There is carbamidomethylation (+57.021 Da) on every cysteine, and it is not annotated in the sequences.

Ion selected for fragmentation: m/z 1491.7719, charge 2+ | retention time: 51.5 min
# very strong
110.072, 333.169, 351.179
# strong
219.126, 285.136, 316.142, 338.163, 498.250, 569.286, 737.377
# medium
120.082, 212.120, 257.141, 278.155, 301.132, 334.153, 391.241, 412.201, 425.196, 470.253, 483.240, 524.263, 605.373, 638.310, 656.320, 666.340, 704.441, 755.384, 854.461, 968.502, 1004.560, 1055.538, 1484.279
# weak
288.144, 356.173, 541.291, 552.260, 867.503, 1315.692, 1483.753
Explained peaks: 333.17: b(3)-H2O, 110.07: imm(H), 351.18: b(3), 737.38: b(7)-H2O, 285.14: HF internal, 498.25: b(4), 569.29: b(5), 605.37: y(5), 638.31: b(6)-H2O, 755.38: b(7), 854.46: b(8), 656.32: b(6), 257.14: HF-CO internal, 120.08: imm(F), 391.24: y(3), 704.44: y(6), 301.13: YH internal, 1004.56: y(8), 470.25: a(4), 334.15: b(3)-NH3, 278.16: y(2), 968.50: b(9), 1055.54: b(10), 867.50: y(7), 1315.69: b(12), 552.26: b(5)-NH3, 541.29: a(5), 356.17: HFA internal
Likeliest peptide: NVHFASVVNSFIEKENYHYVTILMK
Certainty: 0.99
Next best: -
Modifications: none
Molecular formula: C138H208N34O38S
Precursor mass error: +6.1 ppm
Explained intensity: 77%
Cleavages seen: 15 of 24
Protein: Nucleotide triphosphate diphosphatase NUDT15 (NUDT15, Q9NV35)
Location: 74-98
Species: Homo sapiens

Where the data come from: Sample: Homo sapiens. The peptides result from digestion with trypsin. The data were collected using HCD fragmentation.